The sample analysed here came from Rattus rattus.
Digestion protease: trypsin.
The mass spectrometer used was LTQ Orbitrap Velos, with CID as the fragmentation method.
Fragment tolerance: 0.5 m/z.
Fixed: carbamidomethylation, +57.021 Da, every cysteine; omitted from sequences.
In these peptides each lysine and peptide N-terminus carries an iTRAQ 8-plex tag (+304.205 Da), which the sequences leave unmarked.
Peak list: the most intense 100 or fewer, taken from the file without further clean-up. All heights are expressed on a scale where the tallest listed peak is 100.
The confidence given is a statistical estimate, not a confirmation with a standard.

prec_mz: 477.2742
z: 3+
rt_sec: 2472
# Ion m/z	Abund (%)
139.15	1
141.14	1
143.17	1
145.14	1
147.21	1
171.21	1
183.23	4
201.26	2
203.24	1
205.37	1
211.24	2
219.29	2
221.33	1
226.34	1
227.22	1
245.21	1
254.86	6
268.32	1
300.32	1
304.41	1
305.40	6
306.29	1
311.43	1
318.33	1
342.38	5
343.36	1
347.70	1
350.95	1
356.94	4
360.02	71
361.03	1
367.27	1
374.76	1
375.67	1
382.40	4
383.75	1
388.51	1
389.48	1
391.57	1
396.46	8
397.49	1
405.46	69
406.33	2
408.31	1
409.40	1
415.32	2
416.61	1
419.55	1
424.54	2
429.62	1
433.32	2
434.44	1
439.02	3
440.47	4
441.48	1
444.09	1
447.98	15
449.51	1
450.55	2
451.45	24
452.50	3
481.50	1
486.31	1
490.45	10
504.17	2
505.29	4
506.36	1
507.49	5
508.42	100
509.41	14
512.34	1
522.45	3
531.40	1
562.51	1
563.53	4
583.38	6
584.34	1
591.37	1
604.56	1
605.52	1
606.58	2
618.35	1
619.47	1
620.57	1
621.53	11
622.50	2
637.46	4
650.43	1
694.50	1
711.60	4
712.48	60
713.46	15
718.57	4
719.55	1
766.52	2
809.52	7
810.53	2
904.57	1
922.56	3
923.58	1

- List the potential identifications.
  YDEPLGK
Estimated confidence: 99%

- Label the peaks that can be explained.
  - 254.86: y2^2+
- 360.02: y4^2+
- 396.46: b4-H2O^2+
- 405.46: b4^2+
- 415.32: y5-H2O^2+
- 424.54: y5^2+
- 451.45: y1
- 452.50: y1 iso1
- 490.45: b6^2+ or y2-H2O
- 508.42: y2
- 509.41: y2 iso1
- 583.38: b2
- 584.34: b2 iso1
- 621.53: y3
- 622.50: y3 iso1
- 712.48: b3
- 713.46: b3 iso1
- 718.57: y4
- 719.55: y4 iso1
- 809.52: b4
- 810.53: b4 iso1
- 922.56: b5
- 923.58: b5 iso1